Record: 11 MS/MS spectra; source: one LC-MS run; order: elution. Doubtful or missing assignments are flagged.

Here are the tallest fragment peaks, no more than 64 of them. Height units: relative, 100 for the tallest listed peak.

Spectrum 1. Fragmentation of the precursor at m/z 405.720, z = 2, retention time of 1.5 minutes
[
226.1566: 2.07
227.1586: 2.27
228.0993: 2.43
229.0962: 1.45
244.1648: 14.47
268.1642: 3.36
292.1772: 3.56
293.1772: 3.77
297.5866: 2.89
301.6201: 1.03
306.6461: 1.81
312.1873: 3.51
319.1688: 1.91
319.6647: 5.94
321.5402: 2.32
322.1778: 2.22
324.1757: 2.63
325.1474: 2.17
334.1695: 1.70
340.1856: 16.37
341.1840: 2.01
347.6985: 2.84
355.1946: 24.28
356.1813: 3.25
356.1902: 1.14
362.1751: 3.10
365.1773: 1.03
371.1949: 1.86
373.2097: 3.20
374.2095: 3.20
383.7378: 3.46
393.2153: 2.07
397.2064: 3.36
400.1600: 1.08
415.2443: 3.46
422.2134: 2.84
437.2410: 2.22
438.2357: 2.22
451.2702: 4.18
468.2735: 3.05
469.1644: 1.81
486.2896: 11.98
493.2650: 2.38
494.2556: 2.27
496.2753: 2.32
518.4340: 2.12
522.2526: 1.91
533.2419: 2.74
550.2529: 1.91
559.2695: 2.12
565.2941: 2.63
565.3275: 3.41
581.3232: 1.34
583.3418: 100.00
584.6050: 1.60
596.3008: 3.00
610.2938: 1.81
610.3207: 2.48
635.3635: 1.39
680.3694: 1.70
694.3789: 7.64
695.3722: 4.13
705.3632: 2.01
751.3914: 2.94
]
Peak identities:
- y2-18, 226.1566
- b2, 228.0993
- y2, 244.1648
- y5^2+, 292.1772
- internal PLE-18, 322.1778
- b3, 325.1474
- internal PLE, 340.1856
- y6-17^2+, 347.6985
- y3-18, 355.1946
- y3-17, 356.1813
- y3, 373.2097
- precursor-17^2+, 397.2064
- internal PLEP, 437.2410
- b4, 438.2357
- y4-18, 468.2735
- y4, 486.2896
- b5-17, 550.2529
- y5-18, 565.3275
- y5, 583.3418
- y6-17, 694.3789
First choice: (+42.01)-GQPLEPK, 90%
Modifications: acetylation on the N-terminus
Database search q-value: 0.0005

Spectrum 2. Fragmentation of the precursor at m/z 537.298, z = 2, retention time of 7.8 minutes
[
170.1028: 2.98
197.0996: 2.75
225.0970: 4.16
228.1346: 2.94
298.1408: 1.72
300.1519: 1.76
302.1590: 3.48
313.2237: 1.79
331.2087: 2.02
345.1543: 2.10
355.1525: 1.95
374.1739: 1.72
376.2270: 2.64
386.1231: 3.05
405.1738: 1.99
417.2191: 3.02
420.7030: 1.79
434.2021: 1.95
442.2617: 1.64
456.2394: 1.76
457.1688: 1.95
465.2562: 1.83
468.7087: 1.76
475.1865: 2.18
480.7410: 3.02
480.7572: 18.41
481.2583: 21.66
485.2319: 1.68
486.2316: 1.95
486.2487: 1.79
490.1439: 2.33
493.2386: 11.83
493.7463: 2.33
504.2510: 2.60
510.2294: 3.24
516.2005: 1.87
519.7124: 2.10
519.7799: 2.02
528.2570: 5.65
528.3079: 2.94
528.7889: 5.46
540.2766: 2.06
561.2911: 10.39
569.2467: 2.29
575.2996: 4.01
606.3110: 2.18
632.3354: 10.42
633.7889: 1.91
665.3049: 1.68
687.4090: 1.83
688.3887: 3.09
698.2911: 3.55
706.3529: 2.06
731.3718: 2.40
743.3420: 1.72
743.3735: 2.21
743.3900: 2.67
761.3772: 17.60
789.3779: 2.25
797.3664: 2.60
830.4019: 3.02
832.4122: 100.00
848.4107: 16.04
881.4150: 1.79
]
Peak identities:
- b3, 313.2237
- y3, 331.2087
- b4, 442.2617
- y9^2+, 480.7572
- y9^2+ isotope, 481.2583
- precursor-17^2+, 528.7889
- y5, 561.2911
- y6, 632.3354
- y7-18, 743.3735
- b7, 743.3900
- y7, 761.3772
- y8, 832.4122
First choice: LKAEATEAAR(+14.02), 80%; alternatively LKAEATE(+14.02)AAR, 5%; alternatively something else, 15%

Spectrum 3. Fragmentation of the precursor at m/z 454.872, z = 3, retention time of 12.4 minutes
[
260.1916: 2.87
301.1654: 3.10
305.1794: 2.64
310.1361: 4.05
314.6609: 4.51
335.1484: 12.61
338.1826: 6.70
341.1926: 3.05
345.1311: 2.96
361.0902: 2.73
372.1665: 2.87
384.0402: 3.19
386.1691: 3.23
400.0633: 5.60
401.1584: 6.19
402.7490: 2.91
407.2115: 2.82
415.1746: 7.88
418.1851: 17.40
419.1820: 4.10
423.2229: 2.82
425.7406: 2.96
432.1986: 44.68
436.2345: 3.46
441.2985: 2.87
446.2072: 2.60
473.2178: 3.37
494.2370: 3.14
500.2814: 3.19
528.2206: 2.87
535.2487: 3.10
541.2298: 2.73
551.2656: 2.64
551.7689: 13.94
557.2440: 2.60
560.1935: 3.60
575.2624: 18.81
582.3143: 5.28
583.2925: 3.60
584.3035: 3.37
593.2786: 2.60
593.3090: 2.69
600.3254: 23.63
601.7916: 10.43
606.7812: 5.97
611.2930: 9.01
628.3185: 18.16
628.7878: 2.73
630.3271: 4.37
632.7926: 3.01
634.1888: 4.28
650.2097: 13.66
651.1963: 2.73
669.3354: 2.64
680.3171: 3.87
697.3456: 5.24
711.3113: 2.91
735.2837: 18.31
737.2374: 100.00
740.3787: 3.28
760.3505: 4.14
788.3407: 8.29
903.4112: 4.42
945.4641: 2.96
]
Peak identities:
- b5^2+, 314.6609
- y2, 335.1484
- b6-17^2+, 386.1691
- b3-17, 401.1584
- y3-17, 415.1746
- b3, 418.1851
- y3, 432.1986
- y7^2+, 473.2178
- y8^2+, 551.2656
- y4-18, 557.2440
- y4, 575.2624
- y9-17^2+, 593.2786
- a5, 600.3254
- y9^2+, 601.7916
- b5-17, 611.2930
- b5, 628.3185
- y5, 735.2837
- a6, 760.3505
- b6, 788.3407
First choice: C(+57.02)TRPIC(+57.02)E(+14.02)PC(+57.02)R, 90%
Modifications: carbamidomethylation on C1, carbamidomethylation on C6, methylation on E7 and carbamidomethylation on C9
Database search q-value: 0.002

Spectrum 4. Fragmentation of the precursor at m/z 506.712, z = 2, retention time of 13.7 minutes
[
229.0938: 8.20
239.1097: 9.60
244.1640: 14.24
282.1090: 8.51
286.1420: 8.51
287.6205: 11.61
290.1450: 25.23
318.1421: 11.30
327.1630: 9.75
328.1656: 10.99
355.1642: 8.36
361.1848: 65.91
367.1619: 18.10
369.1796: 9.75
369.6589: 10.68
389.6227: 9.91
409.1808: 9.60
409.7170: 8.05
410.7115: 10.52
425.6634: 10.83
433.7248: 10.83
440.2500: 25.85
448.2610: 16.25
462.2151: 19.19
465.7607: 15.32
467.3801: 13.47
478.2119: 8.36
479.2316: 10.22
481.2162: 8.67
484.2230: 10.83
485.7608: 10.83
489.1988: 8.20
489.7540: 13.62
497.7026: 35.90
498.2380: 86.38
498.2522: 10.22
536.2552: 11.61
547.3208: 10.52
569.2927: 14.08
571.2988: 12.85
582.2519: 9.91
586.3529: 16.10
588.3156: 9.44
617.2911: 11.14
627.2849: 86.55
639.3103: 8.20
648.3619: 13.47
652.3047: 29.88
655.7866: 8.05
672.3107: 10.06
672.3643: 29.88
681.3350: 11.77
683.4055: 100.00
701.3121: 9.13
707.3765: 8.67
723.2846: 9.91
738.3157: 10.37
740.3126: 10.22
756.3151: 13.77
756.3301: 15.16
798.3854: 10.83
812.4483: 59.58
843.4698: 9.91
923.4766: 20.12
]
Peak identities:
- y2, 290.1450
- y3, 361.1848
- y6-18^2+, 369.6589
- y4-17, 481.2162
- precursor-18^2+, 497.7026
- y4, 498.2380
- y5, 627.2849
- b6, 723.2846
- y6-18, 738.3157
- y6, 756.3301
First choice: C(+39.99)IEEHADR, 70%; alternatively something else, 30%

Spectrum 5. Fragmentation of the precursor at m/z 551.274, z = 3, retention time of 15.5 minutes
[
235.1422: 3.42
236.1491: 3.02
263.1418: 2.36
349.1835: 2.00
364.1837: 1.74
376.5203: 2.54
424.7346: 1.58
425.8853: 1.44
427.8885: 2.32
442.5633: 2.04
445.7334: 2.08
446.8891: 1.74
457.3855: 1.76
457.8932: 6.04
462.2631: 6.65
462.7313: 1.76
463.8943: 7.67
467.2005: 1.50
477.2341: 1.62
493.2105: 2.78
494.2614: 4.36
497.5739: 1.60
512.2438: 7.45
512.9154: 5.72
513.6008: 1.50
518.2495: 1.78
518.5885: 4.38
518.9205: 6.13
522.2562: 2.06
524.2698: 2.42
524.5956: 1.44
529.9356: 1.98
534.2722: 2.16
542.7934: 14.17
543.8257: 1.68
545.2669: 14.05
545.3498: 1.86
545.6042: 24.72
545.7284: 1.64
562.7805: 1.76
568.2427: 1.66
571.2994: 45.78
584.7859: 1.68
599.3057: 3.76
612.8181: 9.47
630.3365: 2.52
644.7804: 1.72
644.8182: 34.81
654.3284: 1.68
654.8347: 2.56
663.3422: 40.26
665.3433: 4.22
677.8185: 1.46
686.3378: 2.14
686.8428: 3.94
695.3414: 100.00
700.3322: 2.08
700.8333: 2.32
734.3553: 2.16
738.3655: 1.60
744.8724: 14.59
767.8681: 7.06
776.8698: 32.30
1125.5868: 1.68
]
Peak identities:
- a2, 235.1422
- b2, 263.1418
- y3, 349.1835
- b3, 364.1837
- y7^2+, 445.7334
- y4, 462.2631
- y12^3+, 463.8943
- b4-18, 493.2105
- y8^2+, 494.2614
- y13^3+, 518.2495
- b9-18^2+, 522.2562
- y9-17^2+, 534.2722
- y9^2+, 542.7934
- precursor-18^3+, 545.2669
- precursor-17^3+, 545.6042
- y10-17^2+, 562.7805
- b5, 568.2427
- y10^2+, 571.2994
- y11-64^2+, 612.8181
- y11^2+, 644.8182
- y12-64^2+, 663.3422
- y12-18^2+, 686.3378
- b12-18^2+, 686.8428
- y12^2+, 695.3414
- y6, 734.3553
- y13-64^2+, 744.8724
- y13-18^2+, 767.8681
- y13^2+, 776.8698
First choice: VYTM(+15.99)GPPRE(+14.02)ELSSR, 40%; alternatively VYTM(+15.99)GPPREE(+14.02)LSSR, 40%; alternatively VYTM(+15.99)GPPR(+14.02)EELSSR, 10%

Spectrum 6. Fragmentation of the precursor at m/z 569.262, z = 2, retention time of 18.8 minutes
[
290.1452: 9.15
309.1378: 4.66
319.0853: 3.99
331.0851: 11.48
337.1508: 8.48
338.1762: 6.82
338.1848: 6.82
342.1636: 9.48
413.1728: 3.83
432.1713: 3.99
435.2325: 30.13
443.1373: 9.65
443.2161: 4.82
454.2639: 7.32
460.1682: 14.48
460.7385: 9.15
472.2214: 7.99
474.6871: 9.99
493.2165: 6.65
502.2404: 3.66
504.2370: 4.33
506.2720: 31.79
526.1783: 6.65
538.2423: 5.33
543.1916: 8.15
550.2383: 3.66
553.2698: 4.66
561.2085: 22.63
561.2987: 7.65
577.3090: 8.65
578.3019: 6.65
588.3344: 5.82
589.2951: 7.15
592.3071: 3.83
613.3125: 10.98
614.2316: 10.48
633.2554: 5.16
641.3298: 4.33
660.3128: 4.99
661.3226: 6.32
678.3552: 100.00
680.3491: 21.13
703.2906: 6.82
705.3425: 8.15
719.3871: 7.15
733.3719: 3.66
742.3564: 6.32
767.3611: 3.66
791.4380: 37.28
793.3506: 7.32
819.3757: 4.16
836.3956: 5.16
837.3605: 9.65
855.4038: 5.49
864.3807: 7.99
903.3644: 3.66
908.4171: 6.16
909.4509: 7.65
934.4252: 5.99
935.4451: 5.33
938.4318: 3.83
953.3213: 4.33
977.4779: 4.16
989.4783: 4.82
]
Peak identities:
- a2, 319.0853
- y2, 338.1848
- a3, 432.1713
- y3, 435.2325
- b3, 460.1682
- y4, 506.2720
- b4, 561.2085
- y5, 577.3090
- y6-17, 661.3226
- y6, 678.3552
- b6, 703.2906
- y7, 791.4380
First choice: (+26.02)-C(+57.02)C(+57.02)ITAAPYR, 90%
Modifications: an acetaldehyde adduct on the N-terminus, carbamidomethylation on C1 and carbamidomethylation on C2
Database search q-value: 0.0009

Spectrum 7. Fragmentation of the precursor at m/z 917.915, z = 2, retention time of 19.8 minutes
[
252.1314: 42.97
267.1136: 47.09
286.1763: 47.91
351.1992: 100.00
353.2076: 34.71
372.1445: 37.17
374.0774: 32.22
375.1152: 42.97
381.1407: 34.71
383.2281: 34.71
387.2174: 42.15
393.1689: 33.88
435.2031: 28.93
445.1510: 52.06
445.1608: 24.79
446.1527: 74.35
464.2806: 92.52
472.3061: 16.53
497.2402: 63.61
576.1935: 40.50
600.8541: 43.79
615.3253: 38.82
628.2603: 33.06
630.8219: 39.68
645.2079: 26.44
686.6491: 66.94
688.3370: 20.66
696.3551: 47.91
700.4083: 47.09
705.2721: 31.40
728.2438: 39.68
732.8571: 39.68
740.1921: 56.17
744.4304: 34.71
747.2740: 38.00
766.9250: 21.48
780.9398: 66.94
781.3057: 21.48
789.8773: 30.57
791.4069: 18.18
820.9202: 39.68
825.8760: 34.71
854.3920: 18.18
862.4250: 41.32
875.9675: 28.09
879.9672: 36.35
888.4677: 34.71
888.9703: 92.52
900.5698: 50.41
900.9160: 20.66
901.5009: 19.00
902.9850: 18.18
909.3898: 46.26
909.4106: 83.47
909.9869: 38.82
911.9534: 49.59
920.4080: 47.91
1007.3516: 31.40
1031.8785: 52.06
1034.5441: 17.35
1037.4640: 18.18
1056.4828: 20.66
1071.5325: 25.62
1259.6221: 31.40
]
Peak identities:
- y3, 351.1992
- b4, 445.1510
- y4, 464.2806
- b5, 576.1935
- b6-18, 645.2079
- y6, 700.4083
- precursor-17^2+, 909.3898
- b9, 1007.3516
- y9, 1071.5325
- y11, 1259.6221
First choice: (+42.01)-ESDAMSTQDQHVLFGK, 35%; alternatively something else, 65%

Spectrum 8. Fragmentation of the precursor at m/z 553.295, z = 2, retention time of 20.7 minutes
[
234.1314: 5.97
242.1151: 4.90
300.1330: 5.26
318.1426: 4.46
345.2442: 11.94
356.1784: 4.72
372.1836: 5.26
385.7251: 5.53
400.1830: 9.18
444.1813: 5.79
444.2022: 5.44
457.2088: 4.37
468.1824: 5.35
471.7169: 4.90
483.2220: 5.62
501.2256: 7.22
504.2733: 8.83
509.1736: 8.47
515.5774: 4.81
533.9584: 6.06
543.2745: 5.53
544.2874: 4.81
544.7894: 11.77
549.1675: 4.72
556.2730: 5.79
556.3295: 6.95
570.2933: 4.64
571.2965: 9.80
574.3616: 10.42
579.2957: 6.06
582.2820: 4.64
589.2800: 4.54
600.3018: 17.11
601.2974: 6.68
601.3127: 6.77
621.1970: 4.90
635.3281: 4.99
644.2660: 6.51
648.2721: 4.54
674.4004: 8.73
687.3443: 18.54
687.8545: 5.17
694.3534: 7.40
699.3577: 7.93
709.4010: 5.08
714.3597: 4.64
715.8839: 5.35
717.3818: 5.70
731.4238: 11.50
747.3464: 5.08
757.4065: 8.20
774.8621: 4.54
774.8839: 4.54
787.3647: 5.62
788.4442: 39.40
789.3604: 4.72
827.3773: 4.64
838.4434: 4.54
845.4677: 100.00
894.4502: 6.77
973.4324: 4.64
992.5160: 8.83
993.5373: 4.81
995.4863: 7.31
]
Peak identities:
- b3-18, 300.1330
- b3, 318.1426
- y3, 345.2442
- y8-18^2+, 385.7251
- precursor-18^2+, 544.2874
- y5-17, 556.3295
- b7-18, 644.2660
- y6, 674.4004
- y7, 731.4238
- y8, 788.4442
- y9, 845.4677
First choice: (+42.01)-AFGGGTEVVVK, 85%; alternatively something else, 15%
Modifications: acetylation on the N-terminus
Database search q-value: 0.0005

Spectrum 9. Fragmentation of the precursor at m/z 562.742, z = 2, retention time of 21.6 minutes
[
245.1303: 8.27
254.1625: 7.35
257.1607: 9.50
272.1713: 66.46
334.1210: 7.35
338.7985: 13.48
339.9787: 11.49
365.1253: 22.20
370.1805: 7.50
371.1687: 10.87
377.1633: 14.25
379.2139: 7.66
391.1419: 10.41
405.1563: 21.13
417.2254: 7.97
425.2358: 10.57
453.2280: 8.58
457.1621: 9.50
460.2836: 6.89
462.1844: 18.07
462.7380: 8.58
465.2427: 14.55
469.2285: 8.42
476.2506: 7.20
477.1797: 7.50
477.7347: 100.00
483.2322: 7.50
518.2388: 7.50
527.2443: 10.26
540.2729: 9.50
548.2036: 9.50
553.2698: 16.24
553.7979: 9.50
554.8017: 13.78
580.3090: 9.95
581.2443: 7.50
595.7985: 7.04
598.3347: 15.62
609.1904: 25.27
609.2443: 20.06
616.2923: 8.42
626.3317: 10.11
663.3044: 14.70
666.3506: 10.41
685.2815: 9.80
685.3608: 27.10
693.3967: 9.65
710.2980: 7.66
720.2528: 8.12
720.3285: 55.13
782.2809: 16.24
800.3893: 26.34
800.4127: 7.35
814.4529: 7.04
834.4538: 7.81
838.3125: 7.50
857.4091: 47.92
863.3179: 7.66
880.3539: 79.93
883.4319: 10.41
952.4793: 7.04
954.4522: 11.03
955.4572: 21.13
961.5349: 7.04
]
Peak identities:
- b2, 245.1303
- y2, 272.1713
- internal FC(+57.02)G, 365.1253
- a3, 377.1633
- b3, 405.1563
- b4, 462.1844
- b5, 609.2443
- y5, 663.3044
- y6, 720.3285
- y7-17, 863.3179
- y7, 880.3539
First choice: (+26.02)-AFC(+57.02)GFEDPR, 90%
Modifications: an acetaldehyde adduct on the N-terminus and carbamidomethylation on C3
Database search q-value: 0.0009

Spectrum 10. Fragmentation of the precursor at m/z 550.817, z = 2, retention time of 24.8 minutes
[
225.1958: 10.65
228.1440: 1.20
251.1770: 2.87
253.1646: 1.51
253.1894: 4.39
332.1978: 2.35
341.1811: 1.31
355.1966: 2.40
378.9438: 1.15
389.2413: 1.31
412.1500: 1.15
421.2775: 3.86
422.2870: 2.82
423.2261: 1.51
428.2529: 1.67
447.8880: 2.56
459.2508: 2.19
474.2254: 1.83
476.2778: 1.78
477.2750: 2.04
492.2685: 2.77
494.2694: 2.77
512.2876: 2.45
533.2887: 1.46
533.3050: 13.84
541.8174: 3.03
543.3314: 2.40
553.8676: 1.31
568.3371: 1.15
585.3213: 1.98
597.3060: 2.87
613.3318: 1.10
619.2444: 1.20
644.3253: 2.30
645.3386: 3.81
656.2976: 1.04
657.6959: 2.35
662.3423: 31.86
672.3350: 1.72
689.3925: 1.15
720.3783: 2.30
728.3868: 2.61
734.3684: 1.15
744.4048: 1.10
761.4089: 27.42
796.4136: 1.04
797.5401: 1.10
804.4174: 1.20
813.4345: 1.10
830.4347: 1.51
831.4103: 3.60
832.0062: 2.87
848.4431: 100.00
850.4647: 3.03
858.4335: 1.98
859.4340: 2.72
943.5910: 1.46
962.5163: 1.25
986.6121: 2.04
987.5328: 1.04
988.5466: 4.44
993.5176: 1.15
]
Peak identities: no assignments
First choice: no reliable match

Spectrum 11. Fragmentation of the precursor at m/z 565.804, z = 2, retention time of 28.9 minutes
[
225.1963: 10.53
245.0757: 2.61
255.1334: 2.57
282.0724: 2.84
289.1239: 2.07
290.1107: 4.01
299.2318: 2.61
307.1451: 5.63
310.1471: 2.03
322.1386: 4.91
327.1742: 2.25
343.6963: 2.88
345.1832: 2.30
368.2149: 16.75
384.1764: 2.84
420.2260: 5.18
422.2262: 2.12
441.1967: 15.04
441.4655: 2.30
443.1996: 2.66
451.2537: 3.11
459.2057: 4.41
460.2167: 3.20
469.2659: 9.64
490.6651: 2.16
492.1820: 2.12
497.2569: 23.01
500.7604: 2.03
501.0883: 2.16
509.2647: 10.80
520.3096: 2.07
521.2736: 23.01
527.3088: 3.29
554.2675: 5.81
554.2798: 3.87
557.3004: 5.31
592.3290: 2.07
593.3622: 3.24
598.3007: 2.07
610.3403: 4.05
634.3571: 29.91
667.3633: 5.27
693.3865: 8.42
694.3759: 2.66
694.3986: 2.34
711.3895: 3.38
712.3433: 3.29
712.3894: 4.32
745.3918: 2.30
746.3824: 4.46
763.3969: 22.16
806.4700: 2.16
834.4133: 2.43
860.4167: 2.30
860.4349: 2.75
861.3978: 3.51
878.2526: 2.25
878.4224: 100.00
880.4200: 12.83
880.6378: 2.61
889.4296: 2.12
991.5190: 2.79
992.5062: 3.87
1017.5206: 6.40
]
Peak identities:
- a2, 225.1963
- internal DE, 245.0757
- y2, 307.1451
- b3, 368.2149
- y3, 420.2260
- internal DELT, 459.2057
- a4, 469.2659
- b4, 497.2569
- y4, 521.2736
- precursor-17^2+, 557.3004
- b5-18, 592.3290
- b5, 610.3403
- y5, 634.3571
- b6-18, 693.3865
- b6, 711.3895
- y6-18, 745.3918
- y6-17, 746.3824
- y6, 763.3969
- b7-18, 806.4700
- y7-18, 860.4167
- y7-17, 861.3978
- y7, 878.4224
- y8, 991.5190
First choice: (+26.02)-ILDELTLC(+57.02)K, 65%; alternatively something else, 35%

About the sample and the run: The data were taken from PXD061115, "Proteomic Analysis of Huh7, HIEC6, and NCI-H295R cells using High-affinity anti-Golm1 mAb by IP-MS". The origin of the sample is Homo sapiens. Recorded for this sample: strain: HIEC-6; treatment: control IgG pull-down; extract: immunoprecipitation. The peptides result from digestion with trypsin. The instrument used was Bruker Daltonics timsTOF series.